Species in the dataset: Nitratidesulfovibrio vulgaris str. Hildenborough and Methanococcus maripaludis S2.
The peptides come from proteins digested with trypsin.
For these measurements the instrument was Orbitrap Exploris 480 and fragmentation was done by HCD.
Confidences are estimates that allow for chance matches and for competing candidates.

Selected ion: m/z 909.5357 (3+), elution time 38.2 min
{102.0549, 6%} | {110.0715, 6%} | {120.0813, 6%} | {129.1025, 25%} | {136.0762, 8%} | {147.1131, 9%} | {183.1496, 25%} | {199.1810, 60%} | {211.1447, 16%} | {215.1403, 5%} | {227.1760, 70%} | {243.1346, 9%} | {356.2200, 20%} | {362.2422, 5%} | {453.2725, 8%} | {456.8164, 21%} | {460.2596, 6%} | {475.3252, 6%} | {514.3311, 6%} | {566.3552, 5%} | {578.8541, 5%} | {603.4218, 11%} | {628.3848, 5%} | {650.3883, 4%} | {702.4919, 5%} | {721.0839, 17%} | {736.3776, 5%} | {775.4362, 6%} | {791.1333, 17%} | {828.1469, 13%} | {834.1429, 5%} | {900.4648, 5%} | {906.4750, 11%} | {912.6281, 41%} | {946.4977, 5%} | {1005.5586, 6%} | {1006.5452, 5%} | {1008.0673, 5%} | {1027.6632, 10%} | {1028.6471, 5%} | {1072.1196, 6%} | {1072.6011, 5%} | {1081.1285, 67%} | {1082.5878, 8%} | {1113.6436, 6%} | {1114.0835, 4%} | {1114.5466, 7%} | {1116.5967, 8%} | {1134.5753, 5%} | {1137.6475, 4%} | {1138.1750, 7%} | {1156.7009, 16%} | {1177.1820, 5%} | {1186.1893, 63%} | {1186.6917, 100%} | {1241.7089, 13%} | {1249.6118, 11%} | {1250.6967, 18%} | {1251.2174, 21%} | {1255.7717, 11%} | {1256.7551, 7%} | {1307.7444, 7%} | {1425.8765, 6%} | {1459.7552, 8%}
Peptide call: ILEPLPSFKFEGIVEDPLVKLSKK
Conf.: high
Modifications: none
Explained intensity: 79%
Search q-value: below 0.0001
Order not shown by the fragments: P6-E11, G12-I13, P17-L18, S22-K23
Ions assigned: 1186.6917 is y21++ iso1; 227.1760 is b2; 1081.1285 is y19++; 1186.1893 is y21++; 199.1810 is a2; 912.6281 is y8; 129.1025 is y1-H2O; 183.1496 is int. PL-CO; 456.8164 is y8++; 356.2200 is b3; 1250.6967 is y22++; 791.1333 is y21+++; 211.1447 is int. PL; 1156.7009 is y10; 1241.7089 is y22-H2O++; 1255.7717 is y11; 603.4218 is y5; 1027.6632 is y9; 243.1346 is int. LE; 147.1131 is y1; 453.2725 is b4; 475.3252 is y4; 1425.8765 is y13; 460.2596 is int. PSFK; 120.0813 is imm(F); 514.3311 is y9++; 1072.1196 is y19-H2O++; 102.0549 is imm(E); 1072.6011 is y19-NH3++; 702.4919 is y6; 566.3552 is b5; 362.2422 is y3; 834.1429 is y22+++; 215.1403 is int. LE-CO; 1177.1820 is y21-H2O++; 578.8541 is y10++; 628.3848 is y11++; 1137.6475 is y20++